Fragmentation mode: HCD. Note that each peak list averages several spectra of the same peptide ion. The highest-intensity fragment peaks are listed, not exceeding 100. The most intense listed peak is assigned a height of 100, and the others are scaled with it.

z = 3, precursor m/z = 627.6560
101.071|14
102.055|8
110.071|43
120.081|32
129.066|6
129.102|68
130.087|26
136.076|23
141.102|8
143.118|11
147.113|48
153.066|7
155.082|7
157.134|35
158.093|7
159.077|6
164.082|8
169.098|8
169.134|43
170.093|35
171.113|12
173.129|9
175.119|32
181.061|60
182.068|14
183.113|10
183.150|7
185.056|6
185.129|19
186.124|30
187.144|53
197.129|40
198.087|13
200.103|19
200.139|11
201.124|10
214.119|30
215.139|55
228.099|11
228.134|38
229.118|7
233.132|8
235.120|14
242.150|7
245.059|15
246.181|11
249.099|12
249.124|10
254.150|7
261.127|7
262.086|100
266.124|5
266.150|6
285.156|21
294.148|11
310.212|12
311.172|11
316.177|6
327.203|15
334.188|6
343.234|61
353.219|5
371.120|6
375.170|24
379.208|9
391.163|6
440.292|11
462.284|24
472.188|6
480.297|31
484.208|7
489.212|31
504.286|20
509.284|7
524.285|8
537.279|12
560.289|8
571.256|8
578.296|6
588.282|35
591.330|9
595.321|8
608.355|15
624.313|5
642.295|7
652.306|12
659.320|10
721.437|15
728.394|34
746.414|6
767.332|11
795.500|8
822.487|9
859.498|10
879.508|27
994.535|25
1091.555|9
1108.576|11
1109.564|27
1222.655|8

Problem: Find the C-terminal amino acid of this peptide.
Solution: It is lysine (K).

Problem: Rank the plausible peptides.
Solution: NM[Oxidation]INVALN[Deamidated]N[Deamidated]GTLQHPVK
Assignment confidence: 99%

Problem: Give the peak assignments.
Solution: 101.07 = immonium Q | 110.07 = immonium H | 129.10 = y1-H2O | 130.09 = y1-NH3 | 147.11 = y1 | 198.09 = b2-CH4SO | 245.06 = b2-NH3 | 246.18 = y2 | 262.09 = b2 | 285.16 = int. NVA | 311.17 = b3-CH4SO | 327.20 = int. INV | 334.19 = int. HPV | 343.23 = y3 | 375.17 = b3 | 379.21 = int. LQH | 462.28 = y4-H2O | 472.19 = b4-NH3 | 480.30 = y4 | 489.21 = b4 | 524.29 = b5-CH4SO | 560.29 = a5 | 571.26 = b5-NH3 | 588.28 = b5 | 591.33 = y5-NH3 | 595.32 = b6-CH4SO | 608.36 = y5 | 642.30 = b6-NH3 | 659.32 = b6 | 721.44 = y6 | 822.49 = y7 | 879.51 = y8 | 994.54 = y9 | 1091.56 = y10-H2O | 1109.56 = y10 | 1222.66 = y11

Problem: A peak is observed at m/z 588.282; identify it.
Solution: Identity of m/z 588.282: b5 - the first 5 residues (NMINV), charge 1+.